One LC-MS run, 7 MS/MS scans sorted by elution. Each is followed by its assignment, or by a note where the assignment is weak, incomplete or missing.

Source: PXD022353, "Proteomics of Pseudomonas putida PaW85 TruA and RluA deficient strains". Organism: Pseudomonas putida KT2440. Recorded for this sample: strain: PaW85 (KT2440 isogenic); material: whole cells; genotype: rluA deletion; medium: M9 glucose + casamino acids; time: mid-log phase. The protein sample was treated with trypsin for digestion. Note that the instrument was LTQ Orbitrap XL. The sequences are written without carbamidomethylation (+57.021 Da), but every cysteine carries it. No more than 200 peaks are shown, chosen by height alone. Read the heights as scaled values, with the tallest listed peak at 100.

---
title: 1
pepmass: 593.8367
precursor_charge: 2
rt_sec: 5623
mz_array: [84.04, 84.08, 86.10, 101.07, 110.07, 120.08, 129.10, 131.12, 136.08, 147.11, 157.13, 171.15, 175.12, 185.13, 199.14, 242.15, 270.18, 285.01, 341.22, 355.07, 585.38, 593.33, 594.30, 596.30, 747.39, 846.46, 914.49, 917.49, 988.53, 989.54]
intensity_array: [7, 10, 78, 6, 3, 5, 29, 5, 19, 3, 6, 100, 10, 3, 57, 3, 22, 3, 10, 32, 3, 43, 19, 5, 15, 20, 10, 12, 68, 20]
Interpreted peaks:
- 147.11: y1
- 747.39: y6
- 846.46: y7
- 917.49: y8
- 988.53: y9
- 199.14: b2
- 270.18: b3
- 341.22: b4
- 129.10: y1-H2O
- 171.15: a2
- 242.15: internal QL
- 84.04: immonium E-H2O
- 84.08: immonium K-NH3
- 86.10: immonium L/I
- 101.07: immonium Q
- 989.54: y9 13C
Ranked matches:
* VVAAVQ(+0.98)EQLTK: possible, 60%
* VVAAVQEQ(+0.98)LTK: unlikely, 35%
Localization is not certain.
Species: Pseudomonas putida; Observed mass: 1185.659 Da

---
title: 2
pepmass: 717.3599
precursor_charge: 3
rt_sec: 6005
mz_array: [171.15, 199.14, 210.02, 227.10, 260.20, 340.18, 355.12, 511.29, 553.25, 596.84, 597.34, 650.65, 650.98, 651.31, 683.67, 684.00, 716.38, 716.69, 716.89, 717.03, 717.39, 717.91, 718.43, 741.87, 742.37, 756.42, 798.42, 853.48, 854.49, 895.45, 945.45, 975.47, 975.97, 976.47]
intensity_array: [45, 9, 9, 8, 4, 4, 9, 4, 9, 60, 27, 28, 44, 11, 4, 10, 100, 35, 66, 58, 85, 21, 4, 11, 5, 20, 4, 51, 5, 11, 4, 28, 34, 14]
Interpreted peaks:
- 260.20: y2
- 756.42: y6
- 511.29: y8++
- 741.87: y13++
- 798.42: y14++
- 895.45: y16++
- 975.47: y17++
- 650.65: y17+++
- 683.67: y18+++
- 199.14: b2
- 553.25: b5
- 171.15: a2
- 716.69: precursor+++
- 355.12: internal CGH
- 650.98: y17+++ 13C
- 651.31: y17+++ 13C2
- 684.00: y18+++ 13C
- 717.03: precursor+++ 13C
- 742.37: y13++ 13C
- 975.97: y17++ 13C
- 976.47: y17++ 13C2
Ranked matches:
* VVCGHIGGMSEHKGYYLLK via the M+2 peak: probable, 90%
Mods: only the fixed ones; Calculated monoisotopic mass: 2147.0656 Da; Species: Pseudomonas putida; Observed mass: 2149.058 Da (M+2 peak)

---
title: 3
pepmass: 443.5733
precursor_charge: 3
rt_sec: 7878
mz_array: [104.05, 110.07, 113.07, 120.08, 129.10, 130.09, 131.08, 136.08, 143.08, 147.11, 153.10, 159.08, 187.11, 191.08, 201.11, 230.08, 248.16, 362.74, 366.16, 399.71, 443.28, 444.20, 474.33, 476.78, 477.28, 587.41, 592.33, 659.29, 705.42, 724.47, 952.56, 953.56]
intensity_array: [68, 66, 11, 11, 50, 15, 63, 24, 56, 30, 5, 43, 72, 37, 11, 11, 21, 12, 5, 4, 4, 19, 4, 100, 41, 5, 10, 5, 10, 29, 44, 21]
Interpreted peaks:
- 147.11: y1
- 248.16: y2
- 474.33: y4
- 587.41: y5
- 724.47: y6
- 362.74: y6++
- 952.56: y8
- 476.78: y8++
- 159.08: b2
- 129.10: y1-H2O
- 130.09: y1-NH3
- 131.08: a2
- 366.16: internal PMH
- 592.33: internal PMHIL
- 104.05: immonium M
- 110.07: immonium H
- 477.28: y8++ 13C
- 953.56: y8 13C
Ranked matches:
* ASAM(+15.99)PMHILLTK: probable, 85%
* ASSMPMHILLTK: unlikely, 5%
More than one sequence is compatible with the scan.
Mods: oxidation on M4; Calculated monoisotopic mass: 1327.6992 Da; Observed mass: 1327.698 Da

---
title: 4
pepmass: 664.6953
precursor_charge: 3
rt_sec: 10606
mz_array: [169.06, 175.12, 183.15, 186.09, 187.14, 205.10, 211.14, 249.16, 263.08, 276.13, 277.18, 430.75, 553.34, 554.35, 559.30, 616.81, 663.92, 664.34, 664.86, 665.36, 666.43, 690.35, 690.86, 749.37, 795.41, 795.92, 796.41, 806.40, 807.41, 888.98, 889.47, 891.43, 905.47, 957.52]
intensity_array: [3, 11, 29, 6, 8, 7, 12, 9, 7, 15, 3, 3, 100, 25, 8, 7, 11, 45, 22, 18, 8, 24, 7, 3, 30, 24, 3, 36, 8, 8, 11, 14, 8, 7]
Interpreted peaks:
- 175.12: y1
- 553.34: y5
- 277.18: y5++
- 666.43: y6
- 888.98: y16++
- 187.14: a2
- 183.15: internal LP-CO
- 211.14: internal LP
- 276.13: internal QF
- 554.35: y5 13C
Ranked matches:
* ITPENHSQFSALLPAPLR via the M+1 peak: possible, 60%
* something else: possible, 40%
Observed mass: 1991.064 Da (M+1 peak)

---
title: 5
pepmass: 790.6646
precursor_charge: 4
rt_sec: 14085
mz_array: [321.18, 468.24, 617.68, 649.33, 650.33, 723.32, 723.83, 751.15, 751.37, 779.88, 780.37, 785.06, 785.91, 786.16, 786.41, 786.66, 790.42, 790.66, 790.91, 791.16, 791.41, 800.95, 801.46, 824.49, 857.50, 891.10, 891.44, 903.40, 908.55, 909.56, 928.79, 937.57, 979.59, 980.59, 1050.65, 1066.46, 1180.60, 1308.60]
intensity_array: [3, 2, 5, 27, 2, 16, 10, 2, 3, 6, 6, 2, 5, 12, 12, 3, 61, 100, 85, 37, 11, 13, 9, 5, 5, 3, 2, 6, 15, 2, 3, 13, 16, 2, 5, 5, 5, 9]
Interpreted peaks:
- 321.18: y3
- 468.24: y4
- 908.55: y8
- 979.59: y9
- 800.95: y15++
- 857.50: y16++
- 617.68: y17+++
- 903.40: b9
- 1066.46: b10
- 1308.60: b12
- 723.32: b13++
- 779.88: b14++
- 785.91: precursor-H2O++++
- 786.16: precursor-NH3++++
- 723.83: b13++ 13C
- 786.41: precursor-NH3++++ 13C
- 786.66: precursor-NH3++++ 13C2
- 801.46: y15++ 13C
- 909.56: y8 13C
- 980.59: y9 13C
Ranked matches:
* SATGVKDEDYIEHLLVANSHATLLLFSSK via the M+1 peak: probable, 90%
Mods: none; Calculated monoisotopic mass: 3157.6295 Da; Species: Pseudomonas putida; Observed mass: 3158.629 Da (M+1 peak)

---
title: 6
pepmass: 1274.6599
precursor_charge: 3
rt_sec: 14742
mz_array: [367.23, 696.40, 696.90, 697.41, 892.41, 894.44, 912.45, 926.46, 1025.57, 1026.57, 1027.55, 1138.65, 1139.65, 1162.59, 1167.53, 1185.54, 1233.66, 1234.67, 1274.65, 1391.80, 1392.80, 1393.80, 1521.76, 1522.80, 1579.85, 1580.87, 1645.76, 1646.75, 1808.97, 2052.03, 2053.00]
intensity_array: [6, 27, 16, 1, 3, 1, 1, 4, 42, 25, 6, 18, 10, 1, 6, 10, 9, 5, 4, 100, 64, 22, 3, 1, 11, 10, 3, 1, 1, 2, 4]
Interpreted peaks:
- 1025.57: y9
- 1138.65: y10
- 1391.80: y13
- 696.40: y13++
- 912.45: b9
- 1185.54: b12
- 1167.53: b12-H2O
- 367.23: internal PGVL
- 696.90: y13++ 13C
- 697.41: y13++ 13C2
- 1026.57: y9 13C
- 1139.65: y10 13C
- 1392.80: y13 13C
- 1393.80: y13 13C2
Ranked matches:
* IFSGSATTFGSEPNTQASLVDLGM(+15.99)PGVLPVLNEQAVR via the M+3 peak: possible, 45%
* IFSGSATTFGSEPNTQASLVDLGM(+15.99)PGVLPVLNQEAVR via the M+3 peak: unlikely, 15%
* something else: possible, 40%
More than one sequence is compatible with the scan.
Observed mass: 3820.958 Da (M+3 peak)

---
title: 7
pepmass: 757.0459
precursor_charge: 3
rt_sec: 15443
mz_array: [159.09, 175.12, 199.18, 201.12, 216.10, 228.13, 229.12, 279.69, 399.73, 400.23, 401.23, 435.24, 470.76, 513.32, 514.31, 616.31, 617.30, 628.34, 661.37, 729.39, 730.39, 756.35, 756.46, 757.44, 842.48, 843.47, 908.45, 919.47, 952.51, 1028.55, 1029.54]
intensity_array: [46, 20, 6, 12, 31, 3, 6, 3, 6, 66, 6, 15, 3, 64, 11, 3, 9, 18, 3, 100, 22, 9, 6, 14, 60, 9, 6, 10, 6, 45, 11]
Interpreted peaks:
- 175.12: y1
- 400.23: y3
- 513.32: y4
- 628.34: y5
- 842.48: y7
- 1028.55: y8
- 216.10: b2
- 616.31: b6
- 729.39: b7
- 201.12: internal DL-CO
- 229.12: internal DL
- 159.09: immonium W
- 401.23: y3 13C
- 730.39: b7 13C
- 1029.54: y8 13C
Ranked matches:
* SQMGLVLMESYWITDLPQR via the M+2 peak: probable, 85%
* SQMGLVLMESYWLTDLPQR via the M+2 peak: unlikely, 15%
These differ only by I and L, which have the same mass.
Mods: none; Calculated monoisotopic mass: 2266.1126 Da; Species: Pseudomonas putida; Observed mass: 2268.116 Da (M+2 peak)